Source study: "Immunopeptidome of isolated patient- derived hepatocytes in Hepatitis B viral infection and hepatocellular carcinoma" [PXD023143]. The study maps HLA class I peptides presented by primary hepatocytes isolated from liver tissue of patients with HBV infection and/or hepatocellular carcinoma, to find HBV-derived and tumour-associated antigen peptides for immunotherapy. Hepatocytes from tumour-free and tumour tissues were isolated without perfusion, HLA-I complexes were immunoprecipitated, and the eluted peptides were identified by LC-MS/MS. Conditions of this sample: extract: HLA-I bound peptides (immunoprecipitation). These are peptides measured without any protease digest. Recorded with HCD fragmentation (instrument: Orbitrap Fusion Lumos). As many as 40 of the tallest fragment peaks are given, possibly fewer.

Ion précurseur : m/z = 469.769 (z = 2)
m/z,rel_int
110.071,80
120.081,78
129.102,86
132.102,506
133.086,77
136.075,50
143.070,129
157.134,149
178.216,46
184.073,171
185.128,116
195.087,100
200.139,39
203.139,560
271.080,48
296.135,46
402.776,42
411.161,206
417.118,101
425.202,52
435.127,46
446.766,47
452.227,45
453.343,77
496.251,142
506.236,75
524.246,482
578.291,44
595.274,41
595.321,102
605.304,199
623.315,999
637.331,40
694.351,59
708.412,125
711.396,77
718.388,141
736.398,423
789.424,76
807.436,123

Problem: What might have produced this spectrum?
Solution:
- GHTDIVLAL [99%]

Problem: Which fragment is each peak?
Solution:
Imm-H: 110.071
y1+: 132.102
y2-H2O+: 185.128
b2+: 195.087
y2+: 203.139
b3+: 296.135
b4+: 411.161
a5+: 496.251
b5-H2O+: 506.236
b5+: 524.246
a6+: 595.321
b6-H2O+: 605.304
b6+: 623.315
b7-H2O+: 718.388
b7+: 736.398
b8-H2O+: 789.424
b8+: 807.436

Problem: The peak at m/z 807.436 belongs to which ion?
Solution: m/z 807.436 is assigned as b8+, that is, the first 8 residues (GHTDIVLA), charge 1+.

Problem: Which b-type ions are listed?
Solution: b2, b3, b4, b5, b6, b7 and b8.

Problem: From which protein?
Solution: Transducin beta-like protein 3 (TBL3, Q12788), residues 374 to 382.

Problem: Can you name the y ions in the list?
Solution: y1 and y2.